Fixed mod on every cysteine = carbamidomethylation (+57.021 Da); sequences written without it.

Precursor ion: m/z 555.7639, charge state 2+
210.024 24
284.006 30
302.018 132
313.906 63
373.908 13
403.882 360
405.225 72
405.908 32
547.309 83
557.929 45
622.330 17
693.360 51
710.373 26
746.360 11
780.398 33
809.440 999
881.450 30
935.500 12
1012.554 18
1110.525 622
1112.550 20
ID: NDTSAFDGKR (confidence 90%)
Mods: none | Bond coverage: 4 of 9 | Organism: Pseudomonas fluorescens | Residues the ladder does not order: N1-D2, F6-R10
Marked peaks: y5 (622.330); y6 (693.360); y7 (780.398); y8 (881.450)

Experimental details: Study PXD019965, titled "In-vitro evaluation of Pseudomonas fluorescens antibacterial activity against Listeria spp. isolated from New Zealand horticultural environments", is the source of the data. The sample was prepared from Pseudomonas fluorescens. Conditions of this sample: material: cells; medium: BHI broth; time: 24 h growth; extract: whole-cell lysate, tryptic digest. The sample was digested using trypsin. Measured on TripleTOF 6600.